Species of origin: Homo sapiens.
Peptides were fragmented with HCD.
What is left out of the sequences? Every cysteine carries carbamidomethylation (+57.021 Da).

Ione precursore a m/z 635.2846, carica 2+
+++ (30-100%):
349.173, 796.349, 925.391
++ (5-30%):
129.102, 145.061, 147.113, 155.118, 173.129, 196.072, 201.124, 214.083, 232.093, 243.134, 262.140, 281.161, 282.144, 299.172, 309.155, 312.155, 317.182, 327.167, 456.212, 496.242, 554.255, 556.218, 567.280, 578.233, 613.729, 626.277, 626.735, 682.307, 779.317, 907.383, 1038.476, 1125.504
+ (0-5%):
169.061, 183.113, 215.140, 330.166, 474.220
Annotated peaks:
- 147.113: y1 +K
- 262.140: y2 +D
- 349.173: y3 +S
- 496.242: y4 +F
- 567.280: y5 +A
- 682.307: y6 +D
- 796.349: y7 +N
- 925.391: y8 +E
- 1038.476: y9 +L
- 1125.504: y10 +S
- 145.061: b2 +GS
- 232.093: b3 +S
- 474.220: b5 +LE
- 129.102: y1-H2O
- 779.317: y7-NH3
- 907.383: y8-H2O
- 554.255: y10-H2O++
- 214.083: b3-H2O
- 327.167: b4-H2O
- 456.212: b5-H2O
- 626.277: parent-H2O++
- 173.129: SL-CO internal
- 183.113: SL-H2O internal
- 201.124: SL internal
- 215.140: LE-CO internal
- 243.134: LE internal
- 312.155: SLE-H2O internal
- 330.166: SLE internal
Interpretation: GSSLENDAFSDK
Probability: 99%
Alternatives: n/a
Calculated monoisotopic mass: 1268.5521 Da
Matched intensity: 81%
Protein match: Oxysterol-binding protein-related protein 5 (OSBPL5, Q9H0X9)
Taxon: Homo sapiens
Observed mass: 1268.555 Da